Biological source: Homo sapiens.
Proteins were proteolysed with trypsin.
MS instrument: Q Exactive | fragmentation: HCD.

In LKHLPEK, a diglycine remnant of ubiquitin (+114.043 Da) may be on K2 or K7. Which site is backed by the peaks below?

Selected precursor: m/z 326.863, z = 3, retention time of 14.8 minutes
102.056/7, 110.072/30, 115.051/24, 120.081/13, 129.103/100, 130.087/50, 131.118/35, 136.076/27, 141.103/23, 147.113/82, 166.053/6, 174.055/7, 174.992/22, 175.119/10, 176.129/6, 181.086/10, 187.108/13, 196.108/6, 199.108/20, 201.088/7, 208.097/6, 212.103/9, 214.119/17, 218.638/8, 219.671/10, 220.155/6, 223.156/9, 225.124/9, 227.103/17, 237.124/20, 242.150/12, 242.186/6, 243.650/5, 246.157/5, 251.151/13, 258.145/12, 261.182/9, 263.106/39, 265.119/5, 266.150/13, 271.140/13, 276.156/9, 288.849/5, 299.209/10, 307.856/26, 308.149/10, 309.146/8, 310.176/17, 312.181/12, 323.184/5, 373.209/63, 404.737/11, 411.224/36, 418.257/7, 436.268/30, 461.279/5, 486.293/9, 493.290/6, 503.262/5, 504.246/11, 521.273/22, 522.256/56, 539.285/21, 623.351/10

Fits K2, not K7: y1 at 147.113, y3++ at 187.108 and y3 at 373.209. The site of modification is K2; the peptide is LK[GG]HLPEK.

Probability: 0.99
Fragment ions: y1 = 147.11; y2 = 276.16; y3 = 373.21; y3++ = 187.11; y4 = 486.29; y4++ = 243.65; y5 = 623.35; y5++ = 312.18; b3 = 493.29; y1-H2O = 129.10; y1-NH3 = 130.09; y2-H2O = 258.15; E immonium = 102.06; H immonium = 110.07